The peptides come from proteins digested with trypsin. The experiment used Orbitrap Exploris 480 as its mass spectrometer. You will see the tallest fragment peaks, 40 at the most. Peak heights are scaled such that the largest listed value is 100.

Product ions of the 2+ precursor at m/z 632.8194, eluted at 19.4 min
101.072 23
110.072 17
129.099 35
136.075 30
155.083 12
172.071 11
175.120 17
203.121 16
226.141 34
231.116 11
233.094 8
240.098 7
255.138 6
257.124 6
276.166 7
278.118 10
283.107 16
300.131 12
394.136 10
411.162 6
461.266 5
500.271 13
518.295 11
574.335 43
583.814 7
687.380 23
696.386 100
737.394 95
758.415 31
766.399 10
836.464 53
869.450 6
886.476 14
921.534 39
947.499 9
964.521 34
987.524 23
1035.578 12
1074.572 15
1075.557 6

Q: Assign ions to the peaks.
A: Q immonium (101.07) | Y immonium (136.08) | y1 (175.12) | y6 (687.38) | y7 (758.42) | y8-NH3 (869.45) | y8 (886.48) | y9 (987.52)

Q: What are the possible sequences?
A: YNTQAGENVIR
Confidence in the match: 99%
Probably co-isolated: GNQQVYGQITR (2+, m/z 632.32): b2 (172.07) | y2 (276.17) | b3 (300.13) | y5 (574.34) | y6 (737.39) | y7 (836.46) | y8 (964.52)